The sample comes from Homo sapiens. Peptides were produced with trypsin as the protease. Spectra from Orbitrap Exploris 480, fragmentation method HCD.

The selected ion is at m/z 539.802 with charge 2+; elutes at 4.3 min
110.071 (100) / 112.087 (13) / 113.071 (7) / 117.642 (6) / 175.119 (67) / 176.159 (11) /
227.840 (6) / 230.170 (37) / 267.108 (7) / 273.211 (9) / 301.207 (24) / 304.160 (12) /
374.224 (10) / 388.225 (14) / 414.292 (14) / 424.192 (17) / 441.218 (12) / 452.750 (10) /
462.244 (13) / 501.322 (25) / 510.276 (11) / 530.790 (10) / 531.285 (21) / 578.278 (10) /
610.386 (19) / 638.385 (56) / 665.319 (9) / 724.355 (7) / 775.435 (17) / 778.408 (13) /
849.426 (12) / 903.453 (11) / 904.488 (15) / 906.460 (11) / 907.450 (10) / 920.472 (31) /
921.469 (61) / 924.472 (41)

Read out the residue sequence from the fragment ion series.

The precursor is at m/z 539.802, its charge is 2+, and its neutral mass is 1077.589 Da.

y series from the C-terminal end, starting value H2O + H+ (19.018):
y1 175.119: +156.101 = R
y2 304.160: +129.041 = E
y3 441.218: +137.058 = H
y4 578.278: +137.060 = H
y5 665.319: +87.041 = S
y6 778.408: +113.089 = L/I
Taking the last y ion from MH+ leaves 300.19 = A with the terminal +229.16

The b series is read from the N-terminus and starts from a proton (1.007):
b1 301.207: +300.200 = A with the terminal +229.16
b2 414.292: +113.085 = L/I
b3 501.322: +87.030 = S
b4 638.385: +137.063 = H
b5 775.435: +137.050 = H
b6 904.488: +129.053 = E
From: last b ion; to: whole peptide (MH+ - H2O); difference: 156.10 = R

[+229.1629]-ALSHHER is the matched peptide, and its calculated mass is 1077.588 Da. Note that the steps do not separate L from I.

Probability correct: 0.99
Fragment ions: immonium H at 110.071, immonium R-NH3 at 112.087, y1+ at 175.119, whole tag at 230.170, int HE at 267.108, a1+ at 273.211, b1+ at 301.207, y2+ at 304.160, b5++ at 388.225, b2+ at 414.292, y3-NH3+ at 424.192, y3+ at 441.218, b6++ at 452.750, b3+ at 501.322, precursor-H2O++ at 530.790, precursor-NH3++ at 531.285, y4+ at 578.278, a4+ at 610.386, b4+ at 638.385, y5+ at 665.319, b5+ at 775.435, y6+ at 778.408, b6+ at 904.488